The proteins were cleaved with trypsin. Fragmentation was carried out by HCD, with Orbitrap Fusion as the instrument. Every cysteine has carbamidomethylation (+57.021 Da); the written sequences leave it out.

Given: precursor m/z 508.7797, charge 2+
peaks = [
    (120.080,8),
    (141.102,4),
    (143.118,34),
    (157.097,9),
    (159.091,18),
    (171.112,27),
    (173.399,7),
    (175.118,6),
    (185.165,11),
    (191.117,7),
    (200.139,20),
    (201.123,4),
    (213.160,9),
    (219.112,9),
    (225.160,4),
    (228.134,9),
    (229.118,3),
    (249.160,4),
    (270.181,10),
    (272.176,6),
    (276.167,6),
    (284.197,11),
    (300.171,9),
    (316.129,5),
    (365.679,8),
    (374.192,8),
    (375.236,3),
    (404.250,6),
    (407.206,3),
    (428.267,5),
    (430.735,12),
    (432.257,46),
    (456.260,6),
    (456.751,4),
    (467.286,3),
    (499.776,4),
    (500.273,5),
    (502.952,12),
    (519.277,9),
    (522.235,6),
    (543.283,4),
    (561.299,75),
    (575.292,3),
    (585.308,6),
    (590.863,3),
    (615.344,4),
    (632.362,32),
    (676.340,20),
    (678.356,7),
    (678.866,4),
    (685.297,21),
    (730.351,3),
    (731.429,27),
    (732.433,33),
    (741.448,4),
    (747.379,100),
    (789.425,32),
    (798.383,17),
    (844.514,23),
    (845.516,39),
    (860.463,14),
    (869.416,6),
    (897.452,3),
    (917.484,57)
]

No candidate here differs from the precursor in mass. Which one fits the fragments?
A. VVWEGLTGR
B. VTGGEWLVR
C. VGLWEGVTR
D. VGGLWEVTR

C, which is VGLWEGVTR.

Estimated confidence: 0.99
Annotation: 175.118 y(1) +R | 276.167 y(2) +T | 375.236 y(3) +V | 432.257 y(4) +G | 561.299 y(5) +E | 747.379 y(6) +W | 374.192 y(6) 2+ | 860.463 y(7) +L | 430.735 y(7) 2+ | 917.484 y(8) +G | 157.097 b(2) +VG | 270.181 b(3) +L | 456.260 b(4) +W | 585.308 b(5) +E | 543.283 y(5)-H2O | 730.351 y(6)-NH3 | 365.679 y(6)-NH3 2+ | 428.267 a(4) | 499.776 precursor-H2O 2+ | 143.118 int. GL-CO | 171.112 int. GL | 201.123 int. VT | 272.176 int. LW-CO | 300.171 int. LW | 316.129 int. WE | 159.091 Imm-W | 500.273 precursor-H2O 2+ isotope